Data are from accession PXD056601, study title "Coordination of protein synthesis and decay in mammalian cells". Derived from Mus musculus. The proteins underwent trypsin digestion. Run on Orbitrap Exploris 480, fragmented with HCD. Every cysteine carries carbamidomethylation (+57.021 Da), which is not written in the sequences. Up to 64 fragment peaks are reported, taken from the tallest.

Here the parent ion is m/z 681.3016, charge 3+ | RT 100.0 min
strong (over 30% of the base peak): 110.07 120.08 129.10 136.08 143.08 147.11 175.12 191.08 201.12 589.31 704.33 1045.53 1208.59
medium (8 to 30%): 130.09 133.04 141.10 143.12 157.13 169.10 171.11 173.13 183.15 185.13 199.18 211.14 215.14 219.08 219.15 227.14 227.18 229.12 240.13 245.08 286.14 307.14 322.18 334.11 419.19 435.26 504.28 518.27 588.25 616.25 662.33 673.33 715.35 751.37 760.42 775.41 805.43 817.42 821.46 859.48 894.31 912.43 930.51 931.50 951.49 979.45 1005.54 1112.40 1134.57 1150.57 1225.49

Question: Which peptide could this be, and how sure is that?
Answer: SMDEFSHYDLLDANTQR [99%]

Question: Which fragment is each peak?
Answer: 110.07 [immonium H], 120.08 [immonium F], 136.08 [immonium Y], 175.12 [y1], 191.08 [a2], 199.18 [LL-28 internal], 201.12 [DL-28 internal], 219.08 [b2], 227.18 [LL internal], 229.12 [DL internal], 245.08 [DE internal], 334.11 [b3], 518.27 [y4], 589.31 [y5], 673.33 [y11^2], 704.33 [y6], 817.42 [y7], 912.43 [y15^2], 930.51 [y8], 1045.53 [y9], 1112.40 [b9], 1208.59 [y10], 1225.49 [b10]

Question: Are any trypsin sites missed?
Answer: Missed cleavages: none.

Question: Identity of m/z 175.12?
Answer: The ion at m/z 175.12 is y1, corresponding to the last residue (R), charge 1+.